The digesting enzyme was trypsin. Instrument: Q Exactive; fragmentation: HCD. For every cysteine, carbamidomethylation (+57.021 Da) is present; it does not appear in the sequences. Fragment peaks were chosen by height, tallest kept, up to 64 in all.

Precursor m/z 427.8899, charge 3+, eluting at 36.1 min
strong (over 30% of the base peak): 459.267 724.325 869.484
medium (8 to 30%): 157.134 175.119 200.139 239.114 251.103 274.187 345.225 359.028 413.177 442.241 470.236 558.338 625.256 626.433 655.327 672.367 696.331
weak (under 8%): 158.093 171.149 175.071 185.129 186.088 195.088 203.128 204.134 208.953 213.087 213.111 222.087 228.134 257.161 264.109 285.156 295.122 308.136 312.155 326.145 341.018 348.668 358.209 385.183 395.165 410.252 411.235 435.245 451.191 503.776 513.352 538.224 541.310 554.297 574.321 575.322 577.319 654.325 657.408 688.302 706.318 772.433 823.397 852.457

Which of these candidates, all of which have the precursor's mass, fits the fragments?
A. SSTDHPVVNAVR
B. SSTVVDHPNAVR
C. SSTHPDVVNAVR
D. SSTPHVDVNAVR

SSTHPDVVNAVR, choice C. Per candidate, the matched b and y ions number 12 for A, 8 for B, 16 for C and 11 for D.

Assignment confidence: firm, 99%
Peaks accounted for: 459.267 y4; 724.325 b7; 869.484 y8; 625.256 b6; 175.119 y1; 696.331 a7; 345.225 y3; 413.177 b4; 558.338 y5; 239.114 int. TH; 442.241 y4-NH3; 274.187 y2; 852.457 y8-NH3; 657.408 y6; 158.093 y1-NH3; 823.397 b8; 257.161 y2-NH3; 213.087 int. PD; 772.433 y7; 285.156 int. VNA; 175.071 b2; 385.183 a4; 186.088 int. NA; 326.145 int. STH; 706.318 b7-H2O; 312.155 int. PDV; 435.245 y8^2+; 541.310 y5-NH3; 395.165 b4-H2O; 308.136 int. STH-H2O; 503.776 y9^2+; 451.191 int. THPD; 554.297 y10^2+